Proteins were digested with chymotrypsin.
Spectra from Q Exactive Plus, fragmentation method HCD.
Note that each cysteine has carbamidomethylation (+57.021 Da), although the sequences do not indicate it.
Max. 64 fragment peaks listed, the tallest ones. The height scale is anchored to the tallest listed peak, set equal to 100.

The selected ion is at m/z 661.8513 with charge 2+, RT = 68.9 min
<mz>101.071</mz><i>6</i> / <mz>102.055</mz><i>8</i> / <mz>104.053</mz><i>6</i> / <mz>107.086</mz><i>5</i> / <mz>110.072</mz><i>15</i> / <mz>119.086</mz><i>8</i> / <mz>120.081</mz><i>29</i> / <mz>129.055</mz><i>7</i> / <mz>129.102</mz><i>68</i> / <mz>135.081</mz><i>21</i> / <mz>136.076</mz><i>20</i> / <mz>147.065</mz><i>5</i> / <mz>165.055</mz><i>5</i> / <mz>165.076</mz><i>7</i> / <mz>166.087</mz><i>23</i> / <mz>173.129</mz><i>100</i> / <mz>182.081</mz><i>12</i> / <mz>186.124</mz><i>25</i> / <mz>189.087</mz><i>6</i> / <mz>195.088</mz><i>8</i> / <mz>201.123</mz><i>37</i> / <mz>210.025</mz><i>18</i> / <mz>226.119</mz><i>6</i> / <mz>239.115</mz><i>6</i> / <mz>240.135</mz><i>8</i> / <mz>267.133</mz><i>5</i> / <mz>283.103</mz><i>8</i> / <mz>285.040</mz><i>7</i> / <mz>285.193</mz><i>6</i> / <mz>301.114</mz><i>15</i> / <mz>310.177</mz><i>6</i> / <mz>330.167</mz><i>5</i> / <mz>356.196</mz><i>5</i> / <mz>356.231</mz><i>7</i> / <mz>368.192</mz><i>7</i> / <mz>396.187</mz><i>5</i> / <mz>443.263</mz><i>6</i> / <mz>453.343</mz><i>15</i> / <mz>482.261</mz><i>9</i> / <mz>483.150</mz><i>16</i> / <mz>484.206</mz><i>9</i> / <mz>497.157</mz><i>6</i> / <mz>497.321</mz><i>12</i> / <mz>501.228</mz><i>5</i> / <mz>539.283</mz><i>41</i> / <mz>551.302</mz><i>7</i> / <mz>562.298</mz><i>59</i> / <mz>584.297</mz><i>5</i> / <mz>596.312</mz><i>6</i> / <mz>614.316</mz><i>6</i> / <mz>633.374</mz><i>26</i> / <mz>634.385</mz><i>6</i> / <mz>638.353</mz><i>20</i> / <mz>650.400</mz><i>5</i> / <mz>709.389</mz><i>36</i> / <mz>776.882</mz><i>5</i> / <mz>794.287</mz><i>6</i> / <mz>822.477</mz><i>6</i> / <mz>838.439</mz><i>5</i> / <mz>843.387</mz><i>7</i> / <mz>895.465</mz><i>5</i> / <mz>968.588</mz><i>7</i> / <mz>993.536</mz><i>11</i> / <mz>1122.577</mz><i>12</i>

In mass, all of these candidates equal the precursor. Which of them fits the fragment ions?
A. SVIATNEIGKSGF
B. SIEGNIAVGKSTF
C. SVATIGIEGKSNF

(B)
b and y ions matched: 1 for A, 13 for B and 1 for C.

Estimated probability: 99%
Marked peaks: imm E at 102.055, imm F at 120.081, y1 at 166.087, a2 at 173.129, GK internal at 186.124, ST internal at 189.087, b2 at 201.123, y2 at 267.133, EGN-H2O internal at 283.103, VGK internal at 285.193, EGN internal at 301.114, b3 at 330.167, GNIA internal at 356.196, AVGK internal at 356.231, y4 at 482.261, b5-NH3 at 484.206, b5 at 501.228, y5 at 539.283, b6 at 614.316, y6 at 638.353, y7 at 709.389, y8 at 822.477, y10 at 993.536, y11 at 1122.577